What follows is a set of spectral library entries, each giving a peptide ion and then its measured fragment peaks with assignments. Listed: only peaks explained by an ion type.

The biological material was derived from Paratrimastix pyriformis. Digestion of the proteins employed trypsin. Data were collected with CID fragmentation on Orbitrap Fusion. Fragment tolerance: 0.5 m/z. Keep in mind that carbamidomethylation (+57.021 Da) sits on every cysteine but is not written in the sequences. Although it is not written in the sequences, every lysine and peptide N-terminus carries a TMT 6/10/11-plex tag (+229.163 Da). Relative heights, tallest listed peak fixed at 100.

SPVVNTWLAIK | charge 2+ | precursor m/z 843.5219
x=289.22 I=11 assignment=a1
x=317.25 I=41 assignment=b1
x=376.30 I=58 assignment=y1
x=485.27 I=12 assignment=a3
x=489.35 I=44 assignment=y2
x=513.30 I=27 assignment=b3
x=560.34 I=74 assignment=y3
x=584.32 I=14 assignment=a4
x=612.35 I=38 assignment=b4
x=673.37 I=48 assignment=y4
x=685.37 I=12 assignment=y10²⁺
x=726.43 I=33 assignment=b5
x=809.45 I=7 assignment=b6-H2O
x=827.55 I=30 assignment=b6
x=828.62 I=16 assignment=b6 isotope
x=834.40 I=68 assignment=precursor-H2O²⁺
x=859.66 I=37 assignment=y5
x=960.70 I=35 assignment=y6
x=995.57 I=10 assignment=b7-H2O
x=1013.54 I=26 assignment=b7
x=1074.70 I=60 assignment=y7
x=1075.52 I=8 assignment=y7 isotope
x=1126.66 I=46 assignment=b8
x=1127.69 I=12 assignment=b8 isotope
x=1173.80 I=27 assignment=y8
x=1197.82 I=49 assignment=b9
x=1310.89 I=45 assignment=b10
x=1311.86 I=8 assignment=b10 isotope
x=1369.96 I=100 assignment=y10
x=1371.03 I=14 assignment=y10 isotope
Confidence in the match: near certain, 99%

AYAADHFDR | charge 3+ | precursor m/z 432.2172
x=175.18 I=18 assignment=y1
x=287.74 I=50 assignment=y4²⁺
x=290.17 I=7 assignment=y2
x=345.15 I=10 assignment=y5²⁺
x=380.78 I=6 assignment=y6²⁺
x=415.91 I=14 assignment=y7²⁺
x=426.30 I=100 assignment=precursor-H2O³⁺
x=437.24 I=12 assignment=y3
x=438.18 I=3 assignment=y3 isotope
x=464.21 I=8 assignment=b2
x=497.80 I=3 assignment=y8²⁺
x=503.42 I=3 assignment=b7²⁺
x=535.27 I=21 assignment=b3
x=536.38 I=3 assignment=b3 isotope
x=560.81 I=32 assignment=b8²⁺
x=574.22 I=13 assignment=y4
x=575.21 I=3 assignment=y4 isotope
x=606.31 I=13 assignment=b4
x=607.39 I=3 assignment=b4 isotope
x=689.28 I=9 assignment=y5
x=721.33 I=40 assignment=b5
x=722.49 I=8 assignment=b5 isotope
x=760.30 I=2 assignment=y6
Confidence in the match: near certain, 99%

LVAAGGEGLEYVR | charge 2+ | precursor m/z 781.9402
x=315.32 I=18 assignment=a1
x=343.28 I=58 assignment=b1
x=414.35 I=13 assignment=a2
x=437.19 I=31 assignment=y3
x=442.36 I=60 assignment=b2
x=513.31 I=60 assignment=b3
x=584.34 I=42 assignment=b4
x=641.29 I=17 assignment=b5
x=698.33 I=12 assignment=b6
x=736.38 I=63 assignment=y6
x=772.89 I=25 assignment=precursor-H2O²⁺
x=799.44 I=8 assignment=a7
x=827.54 I=46 assignment=b7
x=865.36 I=6 assignment=y7
x=884.46 I=22 assignment=b8
x=922.47 I=17 assignment=y8
x=979.53 I=68 assignment=y9
x=997.51 I=10 assignment=b9
x=1050.64 I=61 assignment=y10
x=1121.59 I=95 assignment=y11
x=1126.64 I=56 assignment=b10
x=1220.84 I=100 assignment=y12
x=1289.75 I=16 assignment=b11
x=1388.87 I=20 assignment=b12
Confidence in the match: near certain, 99%

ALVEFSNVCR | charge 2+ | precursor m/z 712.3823
x=273.20 I=18 assignment=a1
x=301.29 I=55 assignment=b1
x=318.12 I=21 assignment=y2-NH3 or y5²⁺
x=386.29 I=13 assignment=a2
x=414.27 I=67 assignment=b2
x=416.15 I=9 assignment=y3-H2O
x=485.26 I=13 assignment=a3
x=513.30 I=59 assignment=b3
x=548.29 I=12 assignment=y4
x=614.31 I=9 assignment=a4
x=617.26 I=18 assignment=y5-H2O
x=635.19 I=20 assignment=y5
x=642.35 I=100 assignment=b4
x=703.53 I=91 assignment=precursor-H2O²⁺
x=782.46 I=84 assignment=y6
x=789.36 I=24 assignment=b5
x=876.50 I=26 assignment=b6
x=893.34 I=10 assignment=y7-H2O
x=911.43 I=84 assignment=y7
x=990.63 I=39 assignment=b7
x=1010.59 I=96 assignment=y8
x=1089.66 I=42 assignment=b8
x=1123.59 I=61 assignment=y9
x=1124.53 I=11 assignment=y9 isotope
x=1249.72 I=23 assignment=b9
Confidence in the match: near certain, 99%